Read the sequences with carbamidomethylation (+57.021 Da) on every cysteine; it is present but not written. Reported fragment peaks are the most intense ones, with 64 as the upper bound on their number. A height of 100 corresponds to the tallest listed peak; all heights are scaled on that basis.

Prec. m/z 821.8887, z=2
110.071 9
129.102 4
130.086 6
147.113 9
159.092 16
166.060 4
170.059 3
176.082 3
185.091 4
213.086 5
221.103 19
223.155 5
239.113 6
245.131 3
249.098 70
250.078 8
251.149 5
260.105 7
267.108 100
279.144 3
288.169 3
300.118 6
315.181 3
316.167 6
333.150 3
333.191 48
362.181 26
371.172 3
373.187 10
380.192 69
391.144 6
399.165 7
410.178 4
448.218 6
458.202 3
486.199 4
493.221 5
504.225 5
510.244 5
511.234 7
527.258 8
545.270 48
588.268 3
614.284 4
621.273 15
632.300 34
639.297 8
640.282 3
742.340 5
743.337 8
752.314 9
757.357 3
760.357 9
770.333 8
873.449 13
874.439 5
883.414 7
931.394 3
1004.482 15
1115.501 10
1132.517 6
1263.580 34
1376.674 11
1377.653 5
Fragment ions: y1+ at 147.113, y2+ at 333.191, y3+ at 448.218, y4+ at 545.270, y5+ at 632.300, y6+ at 760.357, y7+ at 873.449, y8+ at 1004.482, y10+ at 1263.580, y11+ at 1376.674, y12++ at 757.357, b2+ at 267.108, b3+ at 380.192, b4+ at 511.234, b5+ at 639.297, b6+ at 770.333, b7+ at 883.414, y1-H2O+ at 129.102, y1-NH3+ at 130.086, y2-H2O+ at 315.181, y2-NH3+ at 316.167, y4-H2O+ at 527.258, y5-H2O+ at 614.284, y6-H2O+ at 742.340, y6-NH3+ at 743.337, b2-H2O+ at 249.098, b3-H2O+ at 362.181, b4-H2O+ at 493.221, b5-H2O+ at 621.273, b6-H2O+ at 752.314, a2+ at 239.113, int(SP) at 185.091, int(PD) at 213.086, int(HI-CO) at 223.155, int(IM) at 245.131, int(HI) at 251.149, int(MQ) at 260.105, int(SPD) at 300.118, int(IMQ) at 373.187, int(MQM) at 391.144, int(PDW) at 399.165, int(SPDW) at 486.199, Imm-H at 110.071, Imm-W at 159.092
Peptide matches: {"EHIMQMLQSPDWK": "high"}
Molecular formula: C72H111N19O21S2
Calculated monoisotopic mass: 1641.7643 Da
Matched intensity: 87%
Backbone bonds with an ion: 12 of 12
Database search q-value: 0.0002

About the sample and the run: The proteins were cleaved with trypsin. The peptides were measured on Orbitrap Fusion Lumos.